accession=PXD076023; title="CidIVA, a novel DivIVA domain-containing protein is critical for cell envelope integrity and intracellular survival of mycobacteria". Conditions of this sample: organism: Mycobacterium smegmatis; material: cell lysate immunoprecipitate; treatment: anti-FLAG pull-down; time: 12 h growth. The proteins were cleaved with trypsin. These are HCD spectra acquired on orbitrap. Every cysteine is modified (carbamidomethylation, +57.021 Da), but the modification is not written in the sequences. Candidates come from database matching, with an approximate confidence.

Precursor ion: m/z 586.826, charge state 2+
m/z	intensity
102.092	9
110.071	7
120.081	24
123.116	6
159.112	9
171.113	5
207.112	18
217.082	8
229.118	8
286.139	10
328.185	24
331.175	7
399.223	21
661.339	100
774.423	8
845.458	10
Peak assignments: 661.34 (y6) | 331.18 (y6++) | 774.42 (y7 +I) | 845.46 (y8 +A) | 229.12 (b2 +LD) | 328.19 (b3 +V) | 399.22 (b4 +A) | 171.11 (int. VA) | 286.14 (int. DVA) | 120.08 (Imm-F)
Match: LDVAIPGGQFR
Reliability: high
PTMs: none; Molecular formula: C53H85N15O15; Calculated monoisotopic mass: 1171.6350 Da; Bond coverage: 4 of 10; Order taken from the database: L1-D2, P6-R11